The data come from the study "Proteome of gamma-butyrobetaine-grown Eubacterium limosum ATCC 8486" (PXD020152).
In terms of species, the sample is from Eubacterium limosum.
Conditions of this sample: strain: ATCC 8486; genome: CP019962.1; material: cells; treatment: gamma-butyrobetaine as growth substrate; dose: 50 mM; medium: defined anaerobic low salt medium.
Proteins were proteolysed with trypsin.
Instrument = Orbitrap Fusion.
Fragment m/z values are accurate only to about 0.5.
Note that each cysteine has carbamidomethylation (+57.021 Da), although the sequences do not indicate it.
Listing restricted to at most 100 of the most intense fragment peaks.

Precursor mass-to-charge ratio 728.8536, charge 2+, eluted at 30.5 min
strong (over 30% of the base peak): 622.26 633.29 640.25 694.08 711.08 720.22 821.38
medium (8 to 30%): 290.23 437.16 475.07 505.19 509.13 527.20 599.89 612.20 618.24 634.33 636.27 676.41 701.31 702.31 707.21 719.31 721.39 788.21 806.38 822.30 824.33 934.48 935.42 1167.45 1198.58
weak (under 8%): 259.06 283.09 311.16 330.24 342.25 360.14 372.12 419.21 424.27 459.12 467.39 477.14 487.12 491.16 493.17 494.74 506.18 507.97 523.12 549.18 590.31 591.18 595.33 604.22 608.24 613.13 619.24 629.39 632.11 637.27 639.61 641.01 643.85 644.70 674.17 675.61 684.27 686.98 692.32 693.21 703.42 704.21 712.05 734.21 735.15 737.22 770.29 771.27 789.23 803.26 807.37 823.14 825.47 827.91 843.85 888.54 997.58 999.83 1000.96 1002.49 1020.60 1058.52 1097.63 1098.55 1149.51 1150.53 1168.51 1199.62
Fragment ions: {"y2 +N(deam)R": 290.23, "y3 +F": 437.16, "y5 +PV": 633.29, "y7 +TS": 821.38, "y8 +L": 934.48, "y9 +Y": 1097.63, "y10 +T": 1198.58, "y10 2+": 599.89, "b2 +EE": 259.06, "b3 +T": 360.14, "b4 +Y": 523.12, "b5 +L": 636.27, "b6 +T": 737.22, "b7 +S": 824.33, "b9 +PV": 1020.60, "b10 +F": 1167.45, "y3-H2O": 419.21, "b4-H2O": 505.19, "b5-H2O": 618.24, "b6-H2O": 719.31, "b7-H2O": 806.38, "b9-H2O": 1002.49, "b10-H2O": 1149.51, "a5": 608.24, "y5 iso1": 634.33, "b5 iso1": 637.27, "b7-H2O iso1": 807.37, "y7 iso1": 822.30, "b7 iso1": 825.47, "y8 iso1": 935.42, "y9 iso1": 1098.55, "b10-H2O iso1": 1150.53, "b10 iso1": 1168.51, "y10 iso1": 1199.62}
Peptide candidates:
1. EETYLTSPVFN(deam)R (very strong)
Modified residues: deamidation on N11
Molecular formula: C65H97N15O23
Calculated mass: 1455.6882 Da
Precursor mass error: +3.1 ppm
Explained intensity: 42%
Cleavages seen: 8 of 11
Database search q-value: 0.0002
Observed mass: 1455.693 Da
Order not shown by the fragments: P8-V9, N11-R12